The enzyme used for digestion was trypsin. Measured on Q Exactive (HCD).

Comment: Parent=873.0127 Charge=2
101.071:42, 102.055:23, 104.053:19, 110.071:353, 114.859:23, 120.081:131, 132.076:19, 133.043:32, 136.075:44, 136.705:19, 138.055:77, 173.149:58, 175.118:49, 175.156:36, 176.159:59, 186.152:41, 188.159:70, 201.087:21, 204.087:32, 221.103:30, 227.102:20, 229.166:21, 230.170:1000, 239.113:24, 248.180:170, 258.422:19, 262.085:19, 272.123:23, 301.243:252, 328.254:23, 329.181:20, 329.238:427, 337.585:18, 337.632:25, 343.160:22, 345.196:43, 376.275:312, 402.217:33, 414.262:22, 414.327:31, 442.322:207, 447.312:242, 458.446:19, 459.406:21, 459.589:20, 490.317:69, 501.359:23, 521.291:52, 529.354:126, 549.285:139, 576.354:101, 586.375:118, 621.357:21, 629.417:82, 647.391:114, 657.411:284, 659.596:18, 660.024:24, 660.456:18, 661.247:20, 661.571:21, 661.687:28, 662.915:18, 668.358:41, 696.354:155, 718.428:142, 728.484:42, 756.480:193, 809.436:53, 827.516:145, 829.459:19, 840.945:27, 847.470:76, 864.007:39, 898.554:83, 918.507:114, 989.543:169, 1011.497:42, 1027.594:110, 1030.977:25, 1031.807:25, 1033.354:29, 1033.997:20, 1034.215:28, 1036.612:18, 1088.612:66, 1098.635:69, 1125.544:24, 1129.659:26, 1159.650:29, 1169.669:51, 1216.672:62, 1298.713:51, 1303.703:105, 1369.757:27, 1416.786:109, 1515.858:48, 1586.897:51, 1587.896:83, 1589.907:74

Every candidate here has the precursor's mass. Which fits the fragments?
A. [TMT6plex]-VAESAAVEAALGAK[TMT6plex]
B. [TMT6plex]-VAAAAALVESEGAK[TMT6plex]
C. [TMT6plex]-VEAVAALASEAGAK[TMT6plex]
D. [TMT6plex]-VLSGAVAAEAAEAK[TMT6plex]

D - [TMT6plex]-VLSGAVAAEAAEAK[TMT6plex].

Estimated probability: 0.99
Explained peaks: 230.170 is tag ion; 329.238 is b1; 376.275 is y1; 657.411 is b5; 301.243 is a1; 447.312 is y2; 442.322 is b2; 756.480 is b6; 989.543 is y8; 827.516 is b7; 718.428 is y5; 529.354 is b3; 586.375 is b4; 918.507 is y7; 647.391 is y4; 1027.594 is b9; 1416.786 is y13; 1303.703 is y12; 576.354 is y3; 898.554 is b8; 629.417 is a5; 847.470 is y6; 1098.635 is b10; 1088.612 is y9; 1216.672 is y11; 1169.669 is b11; 1298.713 is b12; 728.484 is a6; 864.007 is parent-18^2; 414.327 is a2; 1159.650 is y10; 1369.757 is b13; 102.055 is E immonium; 272.123 is int AAE; 501.359 is a3; 343.160 is int AAEA; 201.087 is int AE; 329.181 is int LSGA; 829.459 is y6-18